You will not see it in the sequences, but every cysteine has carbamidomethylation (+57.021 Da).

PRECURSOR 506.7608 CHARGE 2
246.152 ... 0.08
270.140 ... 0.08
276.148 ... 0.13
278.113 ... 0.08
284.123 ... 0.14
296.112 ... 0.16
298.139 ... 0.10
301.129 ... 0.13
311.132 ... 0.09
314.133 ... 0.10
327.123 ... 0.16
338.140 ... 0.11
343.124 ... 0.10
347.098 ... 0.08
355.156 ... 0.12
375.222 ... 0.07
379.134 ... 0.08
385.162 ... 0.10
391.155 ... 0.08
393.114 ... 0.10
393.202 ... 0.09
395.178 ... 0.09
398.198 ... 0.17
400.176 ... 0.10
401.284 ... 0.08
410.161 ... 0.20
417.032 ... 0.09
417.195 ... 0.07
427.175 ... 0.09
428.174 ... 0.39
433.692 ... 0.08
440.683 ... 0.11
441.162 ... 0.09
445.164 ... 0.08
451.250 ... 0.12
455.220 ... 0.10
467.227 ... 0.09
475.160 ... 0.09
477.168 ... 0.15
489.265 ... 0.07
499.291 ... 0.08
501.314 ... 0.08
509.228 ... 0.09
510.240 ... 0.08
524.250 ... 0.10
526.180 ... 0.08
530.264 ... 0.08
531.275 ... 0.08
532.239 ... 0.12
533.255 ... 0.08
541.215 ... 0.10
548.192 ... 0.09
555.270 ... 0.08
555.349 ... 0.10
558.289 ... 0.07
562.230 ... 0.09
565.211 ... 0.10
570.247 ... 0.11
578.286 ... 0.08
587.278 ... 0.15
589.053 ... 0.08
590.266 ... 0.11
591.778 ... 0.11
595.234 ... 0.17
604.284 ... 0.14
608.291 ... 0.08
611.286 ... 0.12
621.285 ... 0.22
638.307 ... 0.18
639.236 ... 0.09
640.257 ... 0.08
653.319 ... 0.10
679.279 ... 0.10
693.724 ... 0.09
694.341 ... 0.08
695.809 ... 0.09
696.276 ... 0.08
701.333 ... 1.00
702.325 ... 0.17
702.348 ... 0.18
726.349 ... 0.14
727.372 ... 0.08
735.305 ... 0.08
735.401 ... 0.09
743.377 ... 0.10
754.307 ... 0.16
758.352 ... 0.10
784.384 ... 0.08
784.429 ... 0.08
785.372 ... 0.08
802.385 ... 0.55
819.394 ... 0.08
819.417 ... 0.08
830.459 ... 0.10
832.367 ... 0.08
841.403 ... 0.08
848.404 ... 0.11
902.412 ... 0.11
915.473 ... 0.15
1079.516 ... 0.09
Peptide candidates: {"PITPDNVEK": 0.99}
Modified residues: none | Formula: C44H73N11O16 | Monoisotopic mass: 1011.5237 Da | Mass error: -16.4 ppm | Intensity explained: 28% | Bond coverage: 7 of 8 | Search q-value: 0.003 | Cleavage: one end was not made by the enzyme | Order not shown by the fragments: E8-K9
Annotated peaks:
y2 276.148
y3 375.222
y4 489.265
y5 604.284
y6 701.333
y7 802.385
y8 915.473
b6 638.307
y5-NH3 587.278
y7-H2O 784.384
y7-NH3 785.372
b6-NH3 621.285
b8-H2O 848.404
internal TPD 314.133
internal TPDN 428.174

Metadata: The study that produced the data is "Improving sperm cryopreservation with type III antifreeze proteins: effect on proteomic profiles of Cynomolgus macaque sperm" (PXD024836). Experimental condition: organism: Macaca fascicularis; material: sperm. Digestion enzyme: trypsin. Instrument for these spectra: timsTOF Pro.